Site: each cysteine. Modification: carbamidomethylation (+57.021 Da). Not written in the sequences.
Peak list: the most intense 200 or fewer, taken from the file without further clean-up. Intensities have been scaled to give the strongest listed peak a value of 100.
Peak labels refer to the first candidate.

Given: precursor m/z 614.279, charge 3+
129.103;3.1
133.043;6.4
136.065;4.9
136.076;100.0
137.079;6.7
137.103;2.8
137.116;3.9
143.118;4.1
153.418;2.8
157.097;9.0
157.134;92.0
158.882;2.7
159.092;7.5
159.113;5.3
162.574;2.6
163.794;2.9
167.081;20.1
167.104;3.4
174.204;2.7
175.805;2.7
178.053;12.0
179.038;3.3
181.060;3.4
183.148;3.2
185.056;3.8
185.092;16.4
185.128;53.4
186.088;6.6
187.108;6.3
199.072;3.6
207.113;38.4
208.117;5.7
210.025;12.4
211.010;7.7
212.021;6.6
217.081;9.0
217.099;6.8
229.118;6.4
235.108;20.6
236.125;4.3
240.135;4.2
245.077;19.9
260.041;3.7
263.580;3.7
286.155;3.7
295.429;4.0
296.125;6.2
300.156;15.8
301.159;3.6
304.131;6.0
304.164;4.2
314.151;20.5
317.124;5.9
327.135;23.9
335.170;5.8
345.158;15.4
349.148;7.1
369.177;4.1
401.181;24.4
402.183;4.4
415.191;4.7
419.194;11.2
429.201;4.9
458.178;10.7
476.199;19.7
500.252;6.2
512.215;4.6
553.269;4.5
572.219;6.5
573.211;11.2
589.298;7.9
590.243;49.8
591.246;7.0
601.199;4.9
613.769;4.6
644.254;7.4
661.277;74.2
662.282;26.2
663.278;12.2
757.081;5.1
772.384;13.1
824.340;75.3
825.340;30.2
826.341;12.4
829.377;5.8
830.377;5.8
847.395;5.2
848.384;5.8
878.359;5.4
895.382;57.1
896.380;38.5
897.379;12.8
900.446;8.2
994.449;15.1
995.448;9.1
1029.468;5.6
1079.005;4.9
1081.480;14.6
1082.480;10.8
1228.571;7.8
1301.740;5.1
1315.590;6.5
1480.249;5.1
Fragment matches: 133.04: imm C(cam), 136.08: imm Y, 137.08: imm Y isotope, 157.10: PS-CO internal, 157.13: a2, 159.11: SV-CO internal, 167.08: PS-H2O internal, 185.09: PS internal, 185.13: b2, 186.09: AN internal, 187.11: SV internal, 207.11: SF-CO internal, 208.12: SF-CO internal isotope, 217.08: DE-CO internal, 217.10: SF-H2O internal, 229.12: ID internal, 235.11: SF internal, 245.08: DE internal, 300.16: b3, 301.16: b3 isotope, 345.16: y2, 419.19: PSFS internal, 429.20: b4, 476.20: y3, 573.21: y4-NH3, 589.30: PSFSVA internal, 590.24: y4, 591.25: y4 isotope, 644.25: y5-NH3, 661.28: y5, 662.28: y5 isotope, 824.34: y6, 825.34: y6 isotope, 826.34: y6 2nd isotope, 829.38: b8-H2O, 830.38: b8-H2O isotope, 847.40: b8, 878.36: y7-NH3, 895.38: y7, 896.38: y7 isotope, 897.38: y7 2nd isotope, 994.45: y8, 995.45: y8 isotope, 1081.48: y9, 1082.48: y9 isotope, 1228.57: y10, 1315.59: y11
Candidate: AIDEPSFSVAYANMCR[Label:13C(6)15N(4)]
Conf.: firm
Calculated monoisotopic mass: 1839.8159 Da
Share of listed intensity explained: 74%
Cleavages seen: 13 of 15
Organism: Homo sapiens
Precursor neutral mass: 1839.815 Da

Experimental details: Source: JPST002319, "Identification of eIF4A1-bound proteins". Origin (species): Homo sapiens. Recorded for this sample: strain: HEK293; material: cells; extract: streptavidin pulldown; silac mix: light naive cells vs heavy SBP-tagged eIF4A1-expressing cells. Cleavage enzyme: trypsin. MS used: Q Exactive.